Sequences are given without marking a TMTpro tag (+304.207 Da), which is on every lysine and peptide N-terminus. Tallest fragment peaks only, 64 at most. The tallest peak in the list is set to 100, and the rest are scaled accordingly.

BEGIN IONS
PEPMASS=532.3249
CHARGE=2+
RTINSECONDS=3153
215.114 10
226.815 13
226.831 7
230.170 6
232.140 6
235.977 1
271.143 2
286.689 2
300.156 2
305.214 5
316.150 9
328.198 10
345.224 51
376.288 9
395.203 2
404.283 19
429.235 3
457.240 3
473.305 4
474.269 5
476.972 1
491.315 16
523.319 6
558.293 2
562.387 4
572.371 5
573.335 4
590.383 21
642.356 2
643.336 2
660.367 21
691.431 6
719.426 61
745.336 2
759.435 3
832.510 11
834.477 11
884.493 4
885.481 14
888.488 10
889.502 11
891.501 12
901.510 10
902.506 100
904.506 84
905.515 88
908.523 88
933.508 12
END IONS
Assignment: VSVELGR (high)
Calculated monoisotopic mass: 1062.6358 Da | Mass error: -0.5 ppm | Explained intensity: 38% | Backbone bonds with an ion: 5 of 6 | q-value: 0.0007 | Protein: Flagellar motor switch protein FliN (fliN, Q6MI47) | Stretches of unproven order: G6-R7
Ions assigned:
* 719.426 = b4
* 345.224 = y3
* 660.367 = y6
* 590.383 = b3
* 404.283 = b1
* 491.315 = b2
* 832.510 = b5
* 328.198 = y3-NH3
* 215.114 = y2-NH3
* 316.150 = internal-SVE
* 376.288 = a1
* 232.140 = y2
* 523.319 = parent-H2O(2+)
* 691.431 = a4
* 572.371 = b3-H2O
* 474.269 = y4
* 305.214 = tag ion
* 473.305 = b2-H2O
* 573.335 = y5
* 562.387 = a3
* 457.240 = y4-NH3
* 429.235 = internal-SVEL
* 643.336 = y6-NH3
* 642.356 = y6-H2O
* 300.156 = internal-ELG

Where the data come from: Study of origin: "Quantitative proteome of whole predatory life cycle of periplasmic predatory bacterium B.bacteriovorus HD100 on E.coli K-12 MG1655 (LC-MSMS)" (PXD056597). The biological source of the sample is Bdellovibrio bacteriovorus HD100. Experimental condition: strain: HD100 and K-12 MG1655; material: cell pellet; genotype: wild type; medium: Ca/HEPES buffer. Enzymatic digestion was performed using trypsin. Acquisition was done on Orbitrap Fusion Lumos.